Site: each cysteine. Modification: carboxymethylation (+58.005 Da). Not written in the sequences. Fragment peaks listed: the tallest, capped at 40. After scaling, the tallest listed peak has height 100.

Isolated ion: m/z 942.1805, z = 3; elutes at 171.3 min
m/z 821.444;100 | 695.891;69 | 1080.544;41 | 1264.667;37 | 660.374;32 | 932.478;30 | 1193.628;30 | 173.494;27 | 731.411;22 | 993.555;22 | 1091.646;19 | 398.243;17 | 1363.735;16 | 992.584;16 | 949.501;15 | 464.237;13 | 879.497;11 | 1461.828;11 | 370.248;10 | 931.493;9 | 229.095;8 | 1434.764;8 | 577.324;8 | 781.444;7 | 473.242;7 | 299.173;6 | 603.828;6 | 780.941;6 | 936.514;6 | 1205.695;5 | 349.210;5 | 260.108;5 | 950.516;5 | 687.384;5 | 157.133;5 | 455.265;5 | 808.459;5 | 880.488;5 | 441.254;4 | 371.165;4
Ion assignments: 157.133 is a2; 229.095 is internal-NN; 260.108 is internal-MQ; 299.173 is b4; 349.210 is y3; 370.248 is a5; 398.243 is b5; 455.265 is b6; 464.237 is y4; 473.242 is internal-PFLD; 577.324 is y5; 821.444 is y7; 879.497 is b10; 931.493 is y8-H2O; 932.478 is y8-NH3; 936.514 is prec-NH3^3; 949.501 is y8; 992.584 is b11; 1080.544 is y9; 1091.646 is b12; 1193.628 is y10; 1205.695 is b13; 1264.667 is y11; 1363.735 is y12; 1434.764 is y13
Potential peptides:
  ALGGVGPVDLLVNNAAVALMQPFLDTTK | very strong
Calculated monoisotopic mass: 2823.5205 Da
Precursor mass error: -0.3 ppm
Explained intensity: 65%
Cleavages seen: 17 of 27
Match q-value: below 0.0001
Measured neutral mass: 2823.520 Da
Order not shown by the fragments: A1-G4, P7-L10, N14-A15, P22-F23, T26-K28

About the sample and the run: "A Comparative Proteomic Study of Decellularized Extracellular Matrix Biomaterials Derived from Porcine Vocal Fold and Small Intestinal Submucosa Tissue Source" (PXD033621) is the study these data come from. Source organism: Sus scrofa. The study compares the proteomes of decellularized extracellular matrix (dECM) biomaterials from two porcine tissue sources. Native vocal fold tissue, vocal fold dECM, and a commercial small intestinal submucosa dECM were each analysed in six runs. Sample details: material: vocal fold; treatment: decellularized. Digestion: trypsin. Instrument used: Orbitrap Fusion.